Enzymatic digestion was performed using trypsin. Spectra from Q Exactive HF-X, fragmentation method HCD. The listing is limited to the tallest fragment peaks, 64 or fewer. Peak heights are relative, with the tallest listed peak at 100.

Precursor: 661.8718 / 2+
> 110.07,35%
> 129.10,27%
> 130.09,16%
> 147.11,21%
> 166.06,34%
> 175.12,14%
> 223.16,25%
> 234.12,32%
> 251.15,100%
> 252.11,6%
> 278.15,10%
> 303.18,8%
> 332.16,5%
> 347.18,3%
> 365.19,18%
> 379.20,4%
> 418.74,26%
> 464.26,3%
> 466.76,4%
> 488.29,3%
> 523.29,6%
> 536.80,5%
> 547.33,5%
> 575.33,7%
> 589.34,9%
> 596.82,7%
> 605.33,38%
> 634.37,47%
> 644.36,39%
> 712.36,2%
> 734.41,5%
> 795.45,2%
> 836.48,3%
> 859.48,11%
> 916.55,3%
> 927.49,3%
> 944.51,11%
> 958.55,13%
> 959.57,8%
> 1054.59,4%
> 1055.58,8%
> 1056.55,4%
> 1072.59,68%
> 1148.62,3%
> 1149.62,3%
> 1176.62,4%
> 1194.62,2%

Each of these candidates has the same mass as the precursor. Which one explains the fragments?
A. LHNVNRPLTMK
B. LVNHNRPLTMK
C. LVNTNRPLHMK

Selected: A, LHNVNRPLTMK.

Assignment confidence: 0.99
Identified fragments: 110.07 [immonium H] | 129.10 [y1-H2O] | 130.09 [y1-NH3] | 147.11 [y1] | 223.16 [a2] | 251.15 [b2] | 252.11 [int(HN)] | 278.15 [y2] | 347.18 [b3-H2O] | 365.19 [b3] | 379.20 [y3] | 464.26 [b4] | 523.29 [b9++] | 536.80 [y9++] | 589.34 [y5] | 596.82 [y10-NH3++] | 605.33 [y10++] | 734.41 [b6] | 859.48 [y7] | 958.55 [y8] | 1054.59 [y9-H2O] | 1055.58 [y9-NH3] | 1072.59 [y9] | 1176.62 [b10]